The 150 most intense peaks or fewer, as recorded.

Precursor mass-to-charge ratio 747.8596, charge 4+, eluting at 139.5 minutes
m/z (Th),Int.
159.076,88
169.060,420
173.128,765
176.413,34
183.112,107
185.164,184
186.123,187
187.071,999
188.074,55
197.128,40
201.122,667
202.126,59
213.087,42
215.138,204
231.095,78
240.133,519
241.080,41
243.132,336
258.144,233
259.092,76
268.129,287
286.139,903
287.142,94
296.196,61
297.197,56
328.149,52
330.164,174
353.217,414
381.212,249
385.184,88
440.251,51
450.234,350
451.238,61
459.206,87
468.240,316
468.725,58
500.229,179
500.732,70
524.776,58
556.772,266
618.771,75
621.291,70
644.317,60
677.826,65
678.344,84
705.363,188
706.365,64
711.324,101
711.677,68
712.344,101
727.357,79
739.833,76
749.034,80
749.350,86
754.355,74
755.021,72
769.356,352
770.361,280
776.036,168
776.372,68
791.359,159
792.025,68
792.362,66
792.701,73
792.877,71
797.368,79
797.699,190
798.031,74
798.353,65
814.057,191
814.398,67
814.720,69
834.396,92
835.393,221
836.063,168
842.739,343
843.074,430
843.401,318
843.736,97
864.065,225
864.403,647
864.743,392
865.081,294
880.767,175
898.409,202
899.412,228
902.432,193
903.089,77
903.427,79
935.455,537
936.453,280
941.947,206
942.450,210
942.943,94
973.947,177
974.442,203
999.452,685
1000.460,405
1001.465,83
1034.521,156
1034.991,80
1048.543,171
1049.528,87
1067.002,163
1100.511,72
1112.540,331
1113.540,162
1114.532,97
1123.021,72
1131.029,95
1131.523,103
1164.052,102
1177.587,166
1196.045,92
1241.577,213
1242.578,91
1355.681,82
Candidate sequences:
#1 EGVISLEEGKSM(ox)QTELEITEGM(ox)RFDK 99%
Mods: oxidation on M12 and oxidation on M22
Formula: C125H206N32O48S2
Monoisotopic mass: 2987.4104 Da
Bonds covered: 15 of 25
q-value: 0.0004
Precursor neutral mass: 2987.409 Da
Residues whose order the peaks leave open: E1-G2, S5-L6, G9-K10, S11-Q13, T14-E15, M22-K26
Assigned peaks: a2 = 159.076; b2-H2O = 169.060; b2 = 187.071; b2 isotope = 188.074; a3 = 258.144; b3-H2O = 268.129; b3 = 286.139; b3 isotope = 287.142; int(SLE) = 330.164; b4-H2O = 381.212; y6 2+ = 385.184; int(SLEE) = 459.206; b5-H2O = 468.240; y8 2+ = 500.229; y8 2+ isotope = 500.732; y9-CH4SO 2+ = 524.776; y9 2+ = 556.772; y10 2+ = 621.291; y11 2+ = 677.826; y6-CH4SO = 705.363; y6-CH4SO isotope = 706.365; y18 3+ = 711.324; y5 = 712.344; y19 3+ = 754.355; y6 = 769.356; y6 isotope = 770.361; y13 2+ = 792.877; y20 3+ = 797.368; y20 3+ isotope = 797.699; y20 3+ 2nd isotope = 798.031; y22 3+ = 864.065; y22 3+ isotope = 864.403; y22 3+ 2nd isotope = 864.743; y22 3+ 3rd isotope = 865.081; y7 = 898.409; y7 isotope = 899.412; y8-CH4SO = 935.455; y8-CH4SO isotope = 936.453; y16-CH4SO 2+ = 941.947; y16-CH4SO 2+ isotope = 942.450; y16-CH4SO 2+ 2nd isotope = 942.943; y16 2+ = 973.947; y16 2+ isotope = 974.442; y8 = 999.452; y8 isotope = 1000.460; y8 2nd isotope = 1001.465; y9-CH4SO = 1048.543; y9 = 1112.540; y9 isotope = 1113.540; y19 2+ = 1131.029; y19 2+ isotope = 1131.523; y10-CH4SO = 1177.587; y10 = 1241.577; y10 isotope = 1242.578

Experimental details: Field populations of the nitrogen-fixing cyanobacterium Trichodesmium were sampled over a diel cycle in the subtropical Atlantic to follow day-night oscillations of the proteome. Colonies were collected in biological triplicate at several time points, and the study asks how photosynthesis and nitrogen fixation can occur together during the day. Hand-picked colonies rinsed in filtered seawater, collected on 0.2 µm filters and flash frozen; SDS protein extraction, tube-gel trypsin digestion; 4 h C18 nanoLC gradient on a Q Exactive HF, MS1 m/z 380-1280, data-dependent acquisition. The sample: organism: Trichodesmium; material: colonies of mixed morphology; setting: open ocean surface, subtropical Atlantic; extract: SDS protein extract, tryptic digest. Cleaved with trypsin. Which instrument? Q Exactive HF.